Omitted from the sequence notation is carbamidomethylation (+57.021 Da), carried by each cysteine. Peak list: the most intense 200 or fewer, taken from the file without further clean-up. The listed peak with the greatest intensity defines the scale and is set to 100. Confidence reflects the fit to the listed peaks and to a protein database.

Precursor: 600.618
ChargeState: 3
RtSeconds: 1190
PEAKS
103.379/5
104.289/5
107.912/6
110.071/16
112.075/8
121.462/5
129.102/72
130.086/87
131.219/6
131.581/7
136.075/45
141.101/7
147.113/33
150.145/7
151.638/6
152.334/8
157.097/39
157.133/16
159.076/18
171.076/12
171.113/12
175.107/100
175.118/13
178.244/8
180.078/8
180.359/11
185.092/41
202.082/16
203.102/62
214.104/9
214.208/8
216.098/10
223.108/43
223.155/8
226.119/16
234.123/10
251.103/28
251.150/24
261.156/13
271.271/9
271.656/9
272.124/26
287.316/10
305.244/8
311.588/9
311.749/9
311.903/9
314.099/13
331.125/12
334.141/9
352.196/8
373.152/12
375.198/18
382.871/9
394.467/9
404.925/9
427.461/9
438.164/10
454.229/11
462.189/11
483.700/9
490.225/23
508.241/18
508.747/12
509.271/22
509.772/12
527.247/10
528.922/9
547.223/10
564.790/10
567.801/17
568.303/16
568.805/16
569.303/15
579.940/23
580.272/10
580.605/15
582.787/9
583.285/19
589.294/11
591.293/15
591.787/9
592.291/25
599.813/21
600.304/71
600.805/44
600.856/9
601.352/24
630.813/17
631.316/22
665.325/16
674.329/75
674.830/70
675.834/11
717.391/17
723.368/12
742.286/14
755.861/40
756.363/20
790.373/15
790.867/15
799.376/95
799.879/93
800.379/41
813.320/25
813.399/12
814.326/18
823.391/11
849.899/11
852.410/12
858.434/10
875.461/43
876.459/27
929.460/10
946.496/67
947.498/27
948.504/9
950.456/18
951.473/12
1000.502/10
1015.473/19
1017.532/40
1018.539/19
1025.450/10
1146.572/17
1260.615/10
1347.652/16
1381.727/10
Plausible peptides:
1. TTSYSNEAAGTKVDNNK: 99%
Modified residues: none
Calculated mass: 1798.8333 Da
Intensity explained: 58%
Cleavages seen: 15 of 16
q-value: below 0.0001
Neutral mass: 1798.832 Da
Order taken from the database: G10-T11
Fragment matches: 129.102 is y1-H2O, 130.086 is y1-NH3, 136.075 is Y immonium, 147.113 is y1, 159.076 is int(GT), 175.107 is a2, 185.092 is b2-H2O, 202.082 is int(SN), 203.102 is b2, 223.108 is int(SY-CO), 251.103 is int(SY), 261.156 is y2, 272.124 is b3-H2O, 331.125 is int(SNE), 375.198 is y3, 490.225 is y4, 509.271 is y10++, 509.772 is y10++ M+1, 564.790 is y11-H2O++, 589.294 is y5, 630.813 is y12++, 631.316 is y12++ M+1, 665.325 is y13-H2O++, 674.329 is y13++, 674.830 is y13++ M+1, 717.391 is y6, 755.861 is y14++, 756.363 is y14++ M+1, 790.373 is y15-H2O++, 799.376 is y15++, 799.879 is y15++ M+1, 800.379 is y15++ M+2, 849.899 is y16++, 858.434 is y8-NH3, 875.461 is y8, 876.459 is y8 M+1, 929.460 is y9-NH3, 946.496 is y9, 947.498 is y9 M+1, 948.504 is y9 M+2, 1000.502 is y10-NH3, 1017.532 is y10, 1018.539 is y10 M+1, 1146.572 is y11, 1260.615 is y12, 1347.652 is y13

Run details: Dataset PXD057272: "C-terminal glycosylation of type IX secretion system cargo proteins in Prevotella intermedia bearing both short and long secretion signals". Organism(s): Prevotella intermedia ATCC 25611 = DSM 20706. Sample conditions: strain: ATCC 25611; medium: brain-heart infusion and tryptic soy broth with hemin, vitamin K and cysteine; time: 24 h growth. Cleaved with trypsin. Instrument used: Orbitrap Fusion Lumos.